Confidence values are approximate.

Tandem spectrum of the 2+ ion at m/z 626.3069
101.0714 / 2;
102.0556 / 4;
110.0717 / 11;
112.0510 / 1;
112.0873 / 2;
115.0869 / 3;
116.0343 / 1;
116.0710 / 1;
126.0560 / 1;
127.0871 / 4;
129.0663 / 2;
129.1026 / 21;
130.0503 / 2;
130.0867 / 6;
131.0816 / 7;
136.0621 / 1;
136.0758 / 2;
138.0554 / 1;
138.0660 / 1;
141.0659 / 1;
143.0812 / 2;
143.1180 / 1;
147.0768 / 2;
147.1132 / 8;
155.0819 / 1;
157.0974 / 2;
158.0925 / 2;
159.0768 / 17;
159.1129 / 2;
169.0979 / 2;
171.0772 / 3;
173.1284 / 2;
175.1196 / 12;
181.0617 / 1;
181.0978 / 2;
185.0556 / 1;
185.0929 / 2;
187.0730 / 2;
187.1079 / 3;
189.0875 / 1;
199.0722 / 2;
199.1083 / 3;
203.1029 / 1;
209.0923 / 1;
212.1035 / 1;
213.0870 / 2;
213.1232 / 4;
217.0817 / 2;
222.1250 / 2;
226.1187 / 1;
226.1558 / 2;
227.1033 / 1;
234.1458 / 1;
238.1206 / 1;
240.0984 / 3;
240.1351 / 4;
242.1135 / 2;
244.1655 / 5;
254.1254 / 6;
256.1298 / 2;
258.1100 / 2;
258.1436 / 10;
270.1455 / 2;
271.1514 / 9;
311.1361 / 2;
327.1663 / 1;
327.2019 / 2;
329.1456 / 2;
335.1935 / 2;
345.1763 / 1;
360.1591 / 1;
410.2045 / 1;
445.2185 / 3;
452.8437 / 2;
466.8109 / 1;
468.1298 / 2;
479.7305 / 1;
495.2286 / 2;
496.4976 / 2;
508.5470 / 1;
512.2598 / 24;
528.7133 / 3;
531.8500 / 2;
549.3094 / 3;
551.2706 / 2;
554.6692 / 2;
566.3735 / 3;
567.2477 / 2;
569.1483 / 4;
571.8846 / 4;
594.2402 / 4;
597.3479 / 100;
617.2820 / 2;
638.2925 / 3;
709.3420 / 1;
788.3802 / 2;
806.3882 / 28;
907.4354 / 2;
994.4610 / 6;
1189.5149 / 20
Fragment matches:
147.11 → y_1 +K
234.15 → y_2 +S
335.19 → y_3 +T
551.27 → y_5 +SE
638.29 → y_6 +S
709.34 → y_7 +A
806.39 → y_8 +P
907.44 → y_9 +T
994.46 → y_10 +S
159.08 → b_2 +SA
258.14 → b_3 +V
345.18 → b_4 +S
788.38 → b_9
129.10 → y_1-18
130.09 → y_1-17
311.14 → y_6-17^2
445.22 → y_9-18^2
141.07 → b_2-18
240.14 → b_3-18
327.17 → b_4-18
131.08 → a_2
238.12 → internal PAS-18
256.13 → internal PAS
270.15 → internal TPA
102.06 → Imm-E
Sequence: SAVSTPASSETSK
Match confidence: 0.99
PTMs: none
Calculated mass: 1250.5990 Da
Mass error: +0.2 ppm
Stretches of unproven order: S1-A2

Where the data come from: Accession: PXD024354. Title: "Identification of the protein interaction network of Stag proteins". Biological source: Homo sapiens. The sample: strain: HCT116 RAD21-mAID-mClover OsTIR1; material: chromatin-bound protein immunoprecipitate. The peptides come from proteins digested with trypsin. MS/MS acquired on Q Exactive. Processing: isotope clusters collapsed and converted to charge 1; other peaks left as measured.